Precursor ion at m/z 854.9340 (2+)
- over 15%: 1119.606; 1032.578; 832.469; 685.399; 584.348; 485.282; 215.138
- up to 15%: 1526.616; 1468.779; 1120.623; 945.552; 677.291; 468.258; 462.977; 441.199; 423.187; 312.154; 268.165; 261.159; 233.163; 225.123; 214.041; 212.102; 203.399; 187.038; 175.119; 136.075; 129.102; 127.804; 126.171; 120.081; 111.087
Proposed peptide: ELTDMSSIFTVPNVR
Estimated probability: 0.99
Alternative assignments: none close
PTMs: none
Formula: C74H121N19O25S
Precursor mass error: +1.9 ppm
Protein: Cyclin-dependent kinase 14 (CDK14, O94921)
Location: 428-442
Precursor neutral mass: 1707.853 Da
Order not fixed by the main ion series: E1-M5, P12-V14
Assigned peaks:
  175.119 y1
  485.282 y4
  584.348 y5
  685.399 y6
  832.469 y7
  945.552 y8
  1032.578 y9
  1119.606 y10
  677.291 b6
  468.258 y4-NH3
  225.123 b2-H2O
  441.199 b4-H2O
  215.138 a2
  212.102 int. PN
  233.163 int. IF-CO
  261.159 int. IF
  120.081 imm(F)

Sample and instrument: Sample from Homo sapiens. Fragmentation type: HCD.